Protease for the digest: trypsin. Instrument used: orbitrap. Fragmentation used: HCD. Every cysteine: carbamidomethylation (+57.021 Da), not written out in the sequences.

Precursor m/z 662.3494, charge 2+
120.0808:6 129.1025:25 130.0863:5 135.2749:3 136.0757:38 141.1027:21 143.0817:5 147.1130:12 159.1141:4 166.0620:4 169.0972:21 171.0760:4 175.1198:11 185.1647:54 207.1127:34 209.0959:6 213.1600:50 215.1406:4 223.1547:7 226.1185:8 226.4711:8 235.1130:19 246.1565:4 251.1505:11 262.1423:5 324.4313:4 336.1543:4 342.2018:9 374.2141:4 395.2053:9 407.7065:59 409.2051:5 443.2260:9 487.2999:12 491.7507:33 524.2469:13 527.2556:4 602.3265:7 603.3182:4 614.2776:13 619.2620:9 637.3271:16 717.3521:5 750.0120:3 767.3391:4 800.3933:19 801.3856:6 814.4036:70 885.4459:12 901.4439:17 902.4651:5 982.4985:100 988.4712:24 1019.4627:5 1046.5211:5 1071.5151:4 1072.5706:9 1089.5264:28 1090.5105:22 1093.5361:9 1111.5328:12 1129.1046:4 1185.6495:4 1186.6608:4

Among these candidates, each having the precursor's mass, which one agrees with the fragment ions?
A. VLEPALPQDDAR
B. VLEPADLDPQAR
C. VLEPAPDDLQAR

C. Looking at matched b and y ions, we get 11 for A, 12 for B and 15 for C.

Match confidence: very strong
Annotation:
141.1027,int. PA-CO
169.0972,int. PA
175.1198,y1
185.1647,a2
213.1600,b2
246.1565,y2
342.2018,b3
374.2141,y3
407.7065,y7++
443.2260,y8++
487.2999,y4
491.7507,y9++
602.3265,y5
717.3521,y6
814.4036,y7
885.4459,y8
982.4985,y9
1093.5361,y10-H2O
1111.5328,y10